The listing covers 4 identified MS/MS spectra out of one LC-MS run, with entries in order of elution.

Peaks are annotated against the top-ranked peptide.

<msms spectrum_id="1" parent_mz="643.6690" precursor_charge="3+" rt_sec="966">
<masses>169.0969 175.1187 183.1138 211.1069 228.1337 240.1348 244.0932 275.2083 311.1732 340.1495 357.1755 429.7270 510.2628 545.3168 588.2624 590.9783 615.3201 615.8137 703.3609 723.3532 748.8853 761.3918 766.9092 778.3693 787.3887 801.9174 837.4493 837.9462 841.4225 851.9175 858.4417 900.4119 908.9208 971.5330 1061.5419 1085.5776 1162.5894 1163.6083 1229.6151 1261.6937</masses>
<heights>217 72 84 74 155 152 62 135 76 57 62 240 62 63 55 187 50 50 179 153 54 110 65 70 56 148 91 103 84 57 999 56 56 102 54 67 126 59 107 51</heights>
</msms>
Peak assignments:
mz,ion
275.2083,y2 +KK
703.3609,y6
1061.5419,y9 +TEK
1162.5894,y10 +T
801.9174,y15 2+
837.4493,y16 2+ +A
590.9783,y17 3+ +P
228.1337,a3
240.1348,int(APA)
311.1732,int(APAA)
510.2628,int(PAAAAQ)
837.9462,y16 2+ iso1
Best candidate: SAPAAAAQVTTEKPSEDKK
Posterior probability: 90%
Modified residues: none
Backbone bonds with an ion: 7 of 18

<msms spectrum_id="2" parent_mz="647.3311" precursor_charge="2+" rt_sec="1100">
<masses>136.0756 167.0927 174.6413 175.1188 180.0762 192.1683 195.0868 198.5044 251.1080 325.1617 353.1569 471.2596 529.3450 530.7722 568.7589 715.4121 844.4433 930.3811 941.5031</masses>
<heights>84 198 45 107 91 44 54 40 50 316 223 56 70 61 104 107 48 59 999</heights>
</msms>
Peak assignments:
mz,ion
175.1188,y1 +R
529.3450,y4 +QII
715.4121,y6 +GE
844.4433,y7 +E
941.5031,y8 +P
471.2596,y8 2+
353.1569,b4
325.1617,a4
167.0927,int(GH-CO)
195.0868,int(GH)
Best candidate: SAGHPEGEQIIR
Posterior probability: 90%
Modified residues: none
Backbone bonds with an ion: 5 of 11

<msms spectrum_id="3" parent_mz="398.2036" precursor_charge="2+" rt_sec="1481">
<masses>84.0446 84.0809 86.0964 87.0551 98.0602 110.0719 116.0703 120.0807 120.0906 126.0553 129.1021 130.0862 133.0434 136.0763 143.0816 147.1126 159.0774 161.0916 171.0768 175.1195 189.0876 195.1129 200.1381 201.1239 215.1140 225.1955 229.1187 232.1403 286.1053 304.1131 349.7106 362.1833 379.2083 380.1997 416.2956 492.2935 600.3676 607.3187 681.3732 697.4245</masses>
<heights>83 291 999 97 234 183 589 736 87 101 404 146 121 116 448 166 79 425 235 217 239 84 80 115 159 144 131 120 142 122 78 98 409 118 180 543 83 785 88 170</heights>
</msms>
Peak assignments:
mz,ion
175.1195,y1 +R
232.1403,y2 +G
379.2083,y3 +F
492.2935,y4 +L
607.3187,y5 +D
189.0876,b2 +ST
304.1131,b3 +D
215.1140,y2-NH3
362.1833,y3-NH3
171.0768,b2-H2O
286.1053,b3-H2O
161.0916,a2
201.1239,int(DL-CO)
229.1187,int(DL)
86.0964,immonium L/I
120.0807,immonium F
Best candidate: STDLFGR
Posterior probability: 99%
Modified residues: none
Backbone bonds with an ion: 5 of 6

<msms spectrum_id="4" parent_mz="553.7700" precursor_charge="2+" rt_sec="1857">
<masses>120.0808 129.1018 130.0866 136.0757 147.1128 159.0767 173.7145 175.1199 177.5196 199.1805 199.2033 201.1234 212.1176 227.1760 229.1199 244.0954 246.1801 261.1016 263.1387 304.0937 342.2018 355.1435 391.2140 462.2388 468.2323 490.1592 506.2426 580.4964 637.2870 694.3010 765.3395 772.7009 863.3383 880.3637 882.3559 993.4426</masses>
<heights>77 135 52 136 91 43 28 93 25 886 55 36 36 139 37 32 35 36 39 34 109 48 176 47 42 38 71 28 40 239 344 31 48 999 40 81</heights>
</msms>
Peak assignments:
mz,ion
175.1199,y1 +R
391.2140,y3 +IC
506.2426,y4 +D
637.2870,y5 +M
694.3010,y6 +G
765.3395,y7 +A
880.3637,y8 +D
993.4426,y9 +I
227.1760,b2 +LI
342.2018,b3 +D
261.1016,y2-NH3
863.3383,y8-NH3
199.1805,a2
201.1234,int(ID-CO)
229.1199,int(ID)
244.0954,int(DAG)
Best candidate: LIDAGMDICR
Posterior probability: 99%
Modified residues: none
Backbone bonds with an ion: 8 of 9

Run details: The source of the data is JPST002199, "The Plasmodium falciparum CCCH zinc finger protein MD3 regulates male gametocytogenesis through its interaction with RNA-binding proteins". The study asks how the CCCH zinc finger protein MD3 controls male gametocyte development in Plasmodium falciparum. Proximity labelling (BioID) of MD3 in gametocytes, followed by mass spectrometry of the biotinylated proteins, was used to map its interaction network. Sample conditions: organism: Plasmodium falciparum. The proteins were cleaved with trypsin. The data were collected using HCD fragmentation.